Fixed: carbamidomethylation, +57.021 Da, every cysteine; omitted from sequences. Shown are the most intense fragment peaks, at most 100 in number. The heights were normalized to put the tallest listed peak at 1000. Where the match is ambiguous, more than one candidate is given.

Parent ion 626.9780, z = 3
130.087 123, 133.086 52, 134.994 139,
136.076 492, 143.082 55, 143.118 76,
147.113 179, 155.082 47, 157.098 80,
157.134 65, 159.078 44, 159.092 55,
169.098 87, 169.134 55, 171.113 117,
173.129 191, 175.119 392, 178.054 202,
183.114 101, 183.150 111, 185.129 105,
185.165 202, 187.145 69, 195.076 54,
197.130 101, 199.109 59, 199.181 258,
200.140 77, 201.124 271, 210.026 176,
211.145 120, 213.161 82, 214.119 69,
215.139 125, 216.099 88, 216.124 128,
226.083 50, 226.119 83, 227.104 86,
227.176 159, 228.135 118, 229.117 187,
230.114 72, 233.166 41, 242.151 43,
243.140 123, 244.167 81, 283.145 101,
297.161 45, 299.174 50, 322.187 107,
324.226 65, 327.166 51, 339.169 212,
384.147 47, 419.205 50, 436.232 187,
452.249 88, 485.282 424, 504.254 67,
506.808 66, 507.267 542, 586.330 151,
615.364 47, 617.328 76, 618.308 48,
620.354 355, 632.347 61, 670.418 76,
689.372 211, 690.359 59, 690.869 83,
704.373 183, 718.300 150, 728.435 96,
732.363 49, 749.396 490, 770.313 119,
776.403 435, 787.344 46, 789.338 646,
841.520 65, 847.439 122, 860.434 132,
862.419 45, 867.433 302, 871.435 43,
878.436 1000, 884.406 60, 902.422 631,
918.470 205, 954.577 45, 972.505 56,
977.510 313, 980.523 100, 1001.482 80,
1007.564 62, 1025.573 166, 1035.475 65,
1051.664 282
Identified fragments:
175.119 y1
226.119 b2-NH3
283.145 b3-NH3
299.174 internal LAN
322.187 y2
419.205 y3-NH3
436.232 y3
507.267 y4
620.354 y5
718.300 b7
732.363 y6-NH3
749.396 y6
789.338 b8
860.434 y7-H2O
878.436 y7
884.406 b9-H2O
902.422 b9
977.510 y8
1001.482 b10
Top hit: NKGSSDEALVEELANFR 0.99
Monoisotopic mass: 1877.9119 Da
Precursor error: +0.1 ppm
Explained intensity: 36%
Backbone bonds with an ion: 10 of 16
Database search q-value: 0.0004
Protein match: E3 ubiquitin-protein ligase BRE1 (BRE1, Q07457)
Position in protein: 627-643
Protein's organism: Saccharomyces cerevisiae
Measured neutral mass: 1877.912 Da
Residues whose order the peaks leave open: N1-E7

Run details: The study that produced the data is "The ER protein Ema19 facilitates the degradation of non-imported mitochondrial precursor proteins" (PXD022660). Organisms in this study: Chlamydomonas reinhardtii and Saccharomyces cerevisiae. Sample conditions: material: cell lysate; medium: full medium with 2% glucose; extract: GFP-Trap co-immunoprecipitation, on-bead tryptic digest. Digestion enzyme: trypsin. Note that the instrument was Q Exactive HF. The peak lists were processed by MaxQuant, which moves fragments of known charge to their 1+ m/z.